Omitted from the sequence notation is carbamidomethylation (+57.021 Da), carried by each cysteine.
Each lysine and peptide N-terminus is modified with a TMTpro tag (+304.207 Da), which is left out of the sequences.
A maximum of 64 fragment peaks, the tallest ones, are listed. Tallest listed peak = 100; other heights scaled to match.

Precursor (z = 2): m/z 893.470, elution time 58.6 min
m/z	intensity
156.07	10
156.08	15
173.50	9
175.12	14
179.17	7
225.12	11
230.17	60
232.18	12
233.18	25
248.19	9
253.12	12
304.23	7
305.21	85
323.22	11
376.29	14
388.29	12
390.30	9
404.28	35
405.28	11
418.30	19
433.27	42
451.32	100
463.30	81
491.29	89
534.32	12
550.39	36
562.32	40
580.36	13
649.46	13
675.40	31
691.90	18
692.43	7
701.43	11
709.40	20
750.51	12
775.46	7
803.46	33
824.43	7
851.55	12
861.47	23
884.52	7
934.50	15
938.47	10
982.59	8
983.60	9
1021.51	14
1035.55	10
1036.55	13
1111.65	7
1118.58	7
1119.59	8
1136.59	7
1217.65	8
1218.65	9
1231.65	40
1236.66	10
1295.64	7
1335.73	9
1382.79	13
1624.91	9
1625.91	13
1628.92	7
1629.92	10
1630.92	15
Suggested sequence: WPLM(ox)NDEEK [secure, 99%]
Explained intensity: 40%
Backbone bonds with an ion: 7 of 8
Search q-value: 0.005
Protein match: Dmx-like 2 (Dmxl2, F1M3W5)
Residues: 1053-1061
Species: Rattus norvegicus
Precursor neutral mass: 1784.925 Da
Order not fixed by the main ion series: P2-L3
Assignments: 451.32 y1, 491.29 b1, 305.21 tag ion, 463.30 a1, 1231.65 y8-CH4SO, 861.47 precursor-CH4SO^2, 709.40 y3, 1021.51 y6-CH4SO, 580.36 y2, 701.43 b3, 938.47 y5, 1295.64 y8, 824.43 y4

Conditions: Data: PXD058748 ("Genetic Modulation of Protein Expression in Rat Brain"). Sampled organism(s): Rattus norvegicus. Sample details: material: whole brain. Cleavage enzyme: trypsin. Mass spectrometer Orbitrap Fusion, fragmentation HCD.